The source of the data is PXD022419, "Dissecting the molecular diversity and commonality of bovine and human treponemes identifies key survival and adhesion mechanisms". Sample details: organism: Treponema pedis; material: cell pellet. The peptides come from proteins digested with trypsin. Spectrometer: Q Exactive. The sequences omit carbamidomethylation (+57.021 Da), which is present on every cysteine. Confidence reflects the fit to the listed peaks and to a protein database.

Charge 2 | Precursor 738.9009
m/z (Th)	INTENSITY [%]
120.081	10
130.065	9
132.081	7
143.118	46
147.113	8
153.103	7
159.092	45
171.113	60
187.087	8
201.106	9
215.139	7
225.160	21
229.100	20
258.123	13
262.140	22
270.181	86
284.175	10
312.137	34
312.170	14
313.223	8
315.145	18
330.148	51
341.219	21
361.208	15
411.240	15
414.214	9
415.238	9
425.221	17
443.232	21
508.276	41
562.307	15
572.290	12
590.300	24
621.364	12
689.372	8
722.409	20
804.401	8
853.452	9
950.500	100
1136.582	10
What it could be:
#1 GLVAWPMTIFVDK	99%
Chemical formula: C71H109N15O17S; Monoisotopic mass: 1475.7847 Da; Mass error: +1.8 ppm; Share of listed intensity explained: 80%; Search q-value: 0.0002; Neutral mass: 1475.787 Da; Residues the ladder does not order: G1-L2
Peak annotations:
mz,ion
950.500,y8
270.181,b3
171.113,b2
330.148,PMT internal
143.118,a2
159.092,imm(W)
508.276,y4
312.137,PMT-H2O internal
590.300,PMTIF internal
262.140,y2
443.232,PMTI internal
341.219,b4
722.409,y6
229.100,PM internal
361.208,y3
258.123,AW internal
621.364,y5
1136.582,y9
120.081,imm(F)
201.106,PM-CO internal
853.452,y7
313.223,a4
689.372,PMTIFV internal
147.113,y1
215.139,TI internal
153.103,b2-H2O